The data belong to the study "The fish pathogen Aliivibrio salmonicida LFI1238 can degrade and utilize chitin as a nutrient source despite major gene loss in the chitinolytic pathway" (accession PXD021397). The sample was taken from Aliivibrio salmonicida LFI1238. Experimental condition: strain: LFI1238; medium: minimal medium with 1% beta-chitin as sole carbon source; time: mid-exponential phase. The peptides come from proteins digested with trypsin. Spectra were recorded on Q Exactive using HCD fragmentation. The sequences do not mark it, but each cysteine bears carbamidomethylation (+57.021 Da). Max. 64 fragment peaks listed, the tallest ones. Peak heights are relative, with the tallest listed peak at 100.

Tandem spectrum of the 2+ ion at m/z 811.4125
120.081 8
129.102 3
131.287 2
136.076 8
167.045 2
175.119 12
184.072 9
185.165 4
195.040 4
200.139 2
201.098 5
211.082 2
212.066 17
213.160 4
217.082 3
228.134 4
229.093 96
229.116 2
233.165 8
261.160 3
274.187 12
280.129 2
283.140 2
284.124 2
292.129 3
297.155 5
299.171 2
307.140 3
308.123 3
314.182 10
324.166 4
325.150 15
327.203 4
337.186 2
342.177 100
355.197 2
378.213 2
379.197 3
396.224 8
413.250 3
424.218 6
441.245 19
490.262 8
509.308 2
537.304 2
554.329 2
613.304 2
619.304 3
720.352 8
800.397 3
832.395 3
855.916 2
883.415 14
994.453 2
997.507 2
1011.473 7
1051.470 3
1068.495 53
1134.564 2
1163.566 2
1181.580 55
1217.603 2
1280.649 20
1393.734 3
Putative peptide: NNLVLGQYTESEVR
Match confidence: confident
Other candidates: none
PTMs: none; Chemical formula: C69H112N20O25; Matched intensity: 85%; Bond coverage: 11 of 13; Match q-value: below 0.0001; Source protein: Glucose-6-phosphate 1-dehydrogenase (zwf, B6ERV7); Residues: 286-299; Observed mass: 1620.810 Da
What each peak is: 136.076 is imm. Y | 175.119 is y1+ | 185.165 is internal LV-CO | 200.139 is internal NL-CO | 201.098 is a2+ | 211.082 is b2-H2O+ | 212.066 is b2-NH3+ | 213.160 is internal LV | 217.082 is internal ES | 228.134 is internal NL | 229.093 is b2+ | 229.116 is internal EV | 274.187 is y2+ | 292.129 is internal QY | 299.171 is internal LGQ | 314.182 is a3+ | 324.166 is b3-H2O+ | 325.150 is b3-NH3+ | 327.203 is internal NLV | 342.177 is b3+ | 413.250 is a4+ | 424.218 is b4-NH3+ | 441.245 is b4+ | 490.262 is y4+ | 537.304 is b5-NH3+ | 554.329 is b5+ | 619.304 is y5+ | 720.352 is y6+ | 883.415 is y7+ | 994.453 is y8-NH3+ | 1011.473 is y8+ | 1051.470 is y9-NH3+ | 1068.495 is y9+ | 1163.566 is y10-H2O+ | 1181.580 is y10+ | 1280.649 is y11+ | 1393.734 is y12+